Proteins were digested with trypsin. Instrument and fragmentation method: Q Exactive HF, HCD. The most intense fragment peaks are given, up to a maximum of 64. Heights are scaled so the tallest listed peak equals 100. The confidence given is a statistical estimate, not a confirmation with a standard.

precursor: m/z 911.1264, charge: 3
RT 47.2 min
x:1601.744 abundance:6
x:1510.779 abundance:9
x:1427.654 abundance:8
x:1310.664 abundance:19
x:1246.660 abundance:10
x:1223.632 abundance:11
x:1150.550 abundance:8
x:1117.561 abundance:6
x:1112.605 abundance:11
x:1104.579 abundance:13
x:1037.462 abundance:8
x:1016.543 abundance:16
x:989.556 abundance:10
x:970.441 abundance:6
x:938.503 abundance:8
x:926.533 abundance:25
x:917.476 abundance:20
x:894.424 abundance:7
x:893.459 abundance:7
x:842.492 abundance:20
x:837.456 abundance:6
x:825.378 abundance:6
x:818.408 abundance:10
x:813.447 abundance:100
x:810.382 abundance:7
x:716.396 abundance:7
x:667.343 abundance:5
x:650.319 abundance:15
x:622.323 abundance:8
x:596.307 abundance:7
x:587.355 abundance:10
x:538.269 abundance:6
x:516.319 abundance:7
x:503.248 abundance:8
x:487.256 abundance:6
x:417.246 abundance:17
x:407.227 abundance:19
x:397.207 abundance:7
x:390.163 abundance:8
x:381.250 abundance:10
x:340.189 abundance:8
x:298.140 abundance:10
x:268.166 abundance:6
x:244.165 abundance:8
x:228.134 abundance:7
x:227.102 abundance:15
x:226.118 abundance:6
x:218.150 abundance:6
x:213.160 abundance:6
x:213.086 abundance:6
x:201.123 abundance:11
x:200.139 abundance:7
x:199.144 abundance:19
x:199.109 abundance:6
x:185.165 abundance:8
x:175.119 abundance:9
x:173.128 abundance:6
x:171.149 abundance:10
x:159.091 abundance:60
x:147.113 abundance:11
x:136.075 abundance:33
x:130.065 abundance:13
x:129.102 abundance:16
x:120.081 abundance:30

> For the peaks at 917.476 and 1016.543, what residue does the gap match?
The step is 99.067; valine (V) has residue mass 99.068 and matches it.

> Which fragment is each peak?
y1+ +K	147.113
y2+ +A	218.150
y4+ +AQ	417.246
y5+ +V	516.319
y6+ +A	587.355
y7+ +E	716.396
y8+ +P	813.447
y8++	407.227
y9+ +L	926.533
y10+ +W	1112.605
b3+ +YPE	390.163
b4+ +I	503.248
b5+ +F	650.319
b7+ +PA	818.408
b8+ +V	917.476
b9+ +V	1016.543
y1-H2O+	129.102
y2-H2O+	200.139
y2-NH3+	201.123
b15-H2O+	1601.744
a5+	622.323
int(PE-CO)	199.109
int(PE)	227.102
int(PAV)	268.166
int(PEA)	298.140
int(PEI)	340.189
int(PEAV)	397.207
int(PEIF)	487.256
int(PEAVAQ)	596.307
imm(F)	120.081
imm(Y)	136.075
imm(W)	159.091

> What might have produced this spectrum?
YPEIFPAVVTEDGNSWLPEAVAQAK
Reliability: 99%
Likely co-fragmented peptide: VVISLSGDLTSLVFM(+15.99)PK/2 at m/z 911.50, with b2+ 199.144, y2+ 244.165, y4+ 538.269, y7+ 837.456, y8+ 938.503, y11+ 1223.632, y12+ 1310.664, y14+ 1510.779